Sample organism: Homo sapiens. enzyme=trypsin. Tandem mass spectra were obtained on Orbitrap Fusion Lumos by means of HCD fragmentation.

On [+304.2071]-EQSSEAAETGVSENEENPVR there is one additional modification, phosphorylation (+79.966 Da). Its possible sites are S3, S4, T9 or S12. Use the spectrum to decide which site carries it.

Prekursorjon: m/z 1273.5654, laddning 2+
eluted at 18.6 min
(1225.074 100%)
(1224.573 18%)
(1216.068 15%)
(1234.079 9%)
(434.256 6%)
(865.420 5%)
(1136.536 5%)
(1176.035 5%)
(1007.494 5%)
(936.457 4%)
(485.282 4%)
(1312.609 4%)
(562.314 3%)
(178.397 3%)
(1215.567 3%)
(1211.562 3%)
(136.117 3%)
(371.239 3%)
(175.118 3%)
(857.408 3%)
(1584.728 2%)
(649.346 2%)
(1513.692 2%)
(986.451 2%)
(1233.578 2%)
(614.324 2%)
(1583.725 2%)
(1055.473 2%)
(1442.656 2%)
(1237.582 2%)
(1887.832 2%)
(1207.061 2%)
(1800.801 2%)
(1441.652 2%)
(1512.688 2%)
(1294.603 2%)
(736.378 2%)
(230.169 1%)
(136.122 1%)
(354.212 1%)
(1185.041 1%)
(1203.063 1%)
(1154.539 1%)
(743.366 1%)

S12 is the modified position, so the peptide reads [+304.2071]-EQSSEAAETGVS[+79.9663]ENEENPVR. On the basis of b9+ at 1237.582 and b10+ at 1294.603, the site that fits is S12, not T9. The ions b5+ at 865.420, b7+ at 1007.494 and b8+ at 1136.536 fit S12 and not S4. When tested against b5+ at 865.420, b7+ at 1007.494 and b8+ at 1136.536, the placement at S12 holds and the placement at S3 does not.

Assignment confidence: firm
Identified fragments: 175.118: y1+; 354.212: y3-NH3+; 371.239: y3+; 434.256: b1+; 485.282: y4+; 562.314: b2+; 614.324: y5+; 649.346: b3+; 736.378: b4+; 743.366: y6+; 857.408: y7+; 865.420: b5+; 936.457: b6+; 986.451: y8+; 1007.494: b7+; 1055.473: y9-H3PO4+; 1136.536: b8+; 1154.539: y10-H3PO4+; 1211.562: y11-H3PO4+; 1224.573: parent-H3PO4++; 1237.582: b9+; 1294.603: b10+; 1312.609: y12-H3PO4+; 1441.652: y13-H3PO4+; 1442.656: y13-H3PO4+ isotope; 1512.688: y14-H3PO4+; 1513.692: y14-H3PO4+ isotope; 1583.725: y15-H3PO4+; 1584.728: y15-H3PO4+ isotope